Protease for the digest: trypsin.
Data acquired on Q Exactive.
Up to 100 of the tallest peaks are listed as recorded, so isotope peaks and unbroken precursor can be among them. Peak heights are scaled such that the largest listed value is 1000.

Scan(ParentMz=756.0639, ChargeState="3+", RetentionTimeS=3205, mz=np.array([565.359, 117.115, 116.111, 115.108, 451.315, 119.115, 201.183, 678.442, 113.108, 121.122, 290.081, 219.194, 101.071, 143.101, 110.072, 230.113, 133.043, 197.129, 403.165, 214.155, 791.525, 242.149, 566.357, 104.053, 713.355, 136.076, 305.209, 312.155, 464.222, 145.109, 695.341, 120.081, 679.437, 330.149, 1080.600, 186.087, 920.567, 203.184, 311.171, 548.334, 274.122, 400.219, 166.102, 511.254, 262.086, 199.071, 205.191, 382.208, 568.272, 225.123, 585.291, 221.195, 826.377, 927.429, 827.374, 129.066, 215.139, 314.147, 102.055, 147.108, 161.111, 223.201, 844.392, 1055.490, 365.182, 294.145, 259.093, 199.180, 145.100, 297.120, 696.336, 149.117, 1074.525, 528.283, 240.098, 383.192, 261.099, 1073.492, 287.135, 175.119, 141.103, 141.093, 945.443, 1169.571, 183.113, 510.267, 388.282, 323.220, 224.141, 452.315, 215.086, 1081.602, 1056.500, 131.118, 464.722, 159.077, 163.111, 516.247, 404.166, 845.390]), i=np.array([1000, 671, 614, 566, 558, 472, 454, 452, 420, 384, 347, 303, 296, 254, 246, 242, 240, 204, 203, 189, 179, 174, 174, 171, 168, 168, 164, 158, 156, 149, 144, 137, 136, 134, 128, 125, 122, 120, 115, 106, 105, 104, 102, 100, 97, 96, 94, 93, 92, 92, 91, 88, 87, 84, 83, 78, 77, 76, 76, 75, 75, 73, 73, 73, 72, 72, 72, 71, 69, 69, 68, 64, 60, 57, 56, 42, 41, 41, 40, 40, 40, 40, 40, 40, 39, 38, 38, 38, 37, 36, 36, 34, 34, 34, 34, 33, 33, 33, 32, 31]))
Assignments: y1+ = 451.315 | y2+ = 565.359 | y3+ = 678.442 | y4+ = 791.525 | y5+ = 920.567 | y6+ = 1080.600 | b2+ = 242.149 | b4+ = 400.219 | b6+ = 585.291 | b7+ = 713.355 | b8+ = 844.392 | b9+ = 945.443 | b10+ = 1073.492 | y2-NH3+ = 548.334 | b2-H2O+ = 224.141 | b2-NH3+ = 225.123 | b3-H2O+ = 311.171 | b3-NH3+ = 312.155 | b4-H2O+ = 382.208 | b4-NH3+ = 383.192 | b5-H2O+ = 510.267 | b5-NH3+ = 511.254 | b6-NH3+ = 568.272 | b7-H2O+ = 695.341 | b7-NH3+ = 696.336 | b8-H2O+ = 826.377 | b9-H2O+ = 927.429 | b10-H2O+ = 1055.490 | a1+ = 101.071 | a2+ = 214.155 | int. SA = 159.077 | int. QG = 186.087 | int. TQ = 230.113 | int. C(+57.02)E-CO = 262.086 | int. LC(+57.02) = 274.122 | int. SAQ = 287.135 | int. C(+57.02)E = 290.081 | int. QGQ = 314.147 | int. LC(+57.02)E = 403.165 | int. LC(+57.02)EL = 516.247 | E immonium = 102.055 | M immonium = 104.053 | C(cam) immonium = 133.043 | tag ion = 305.209 | tag reporter = 113.108 | tag reporter = 115.108 | tag reporter = 116.111 | tag reporter = 117.115 | tag reporter = 119.115 | tag reporter = 121.122 | int. LC(+57.02)E 13C = 404.166 | y1+ 13C = 452.315 | y2+ 13C = 566.357 | b8-H2O+ 13C = 827.374 | b8+ 13C = 845.390 | b10-H2O+ 13C = 1056.500 | y6+ 13C = 1081.602
Putative peptide: QLSAQGQMTQLC(+57.02)ELINK(+304.21)
Probability correct: 0.99
Other contenders: none
Modified residues: carbamidomethylation on C12 and an iTRAQ 8-plex tag on K17; Cleavages seen: 13 of 16; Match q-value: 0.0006; Neutral mass: 2265.170 Da; Residues the ladder does not order: Q1-L2, S3-A4, Q5-G6